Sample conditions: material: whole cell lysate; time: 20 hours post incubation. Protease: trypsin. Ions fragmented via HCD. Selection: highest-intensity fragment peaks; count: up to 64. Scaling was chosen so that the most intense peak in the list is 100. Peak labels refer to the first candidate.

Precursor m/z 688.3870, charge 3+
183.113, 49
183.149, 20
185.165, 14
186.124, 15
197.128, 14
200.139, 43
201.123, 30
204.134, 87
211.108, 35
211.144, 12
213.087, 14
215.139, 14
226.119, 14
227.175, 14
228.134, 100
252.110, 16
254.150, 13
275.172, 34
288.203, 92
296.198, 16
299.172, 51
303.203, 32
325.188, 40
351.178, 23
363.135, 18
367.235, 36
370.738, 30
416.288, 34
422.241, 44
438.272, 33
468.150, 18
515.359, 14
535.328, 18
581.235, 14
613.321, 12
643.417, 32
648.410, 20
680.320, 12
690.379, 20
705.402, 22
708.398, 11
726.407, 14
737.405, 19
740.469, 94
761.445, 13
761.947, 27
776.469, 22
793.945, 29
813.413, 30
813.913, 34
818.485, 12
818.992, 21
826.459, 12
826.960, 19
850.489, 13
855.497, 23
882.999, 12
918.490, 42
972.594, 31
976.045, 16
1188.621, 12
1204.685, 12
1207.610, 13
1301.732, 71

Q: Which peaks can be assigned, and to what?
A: y2 +GK (204.134) | y3 +A (275.172) | y4 +F (422.241) | y5 +I (535.328) | y6 +I (648.410) | y7 +Q (776.469) | y8^2+ +V (438.272) | y9 +P (972.594) | y11 +TM (1204.685) | y12 +P (1301.732) | y15^2+ +VNH (826.459) | y16^2+ +I (882.999) | b2 +LN (228.134) | b3 +A (299.172) | b11 (1188.621) | y2-H2O (186.124) | b2-NH3 (211.108) | a2 (200.139) | int. PVQ (325.188) | int. VNH (351.178) | y15^2+ M+1 (826.960)

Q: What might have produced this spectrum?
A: LNAIVNHPTMPVQIIFAGK (confidence 99%)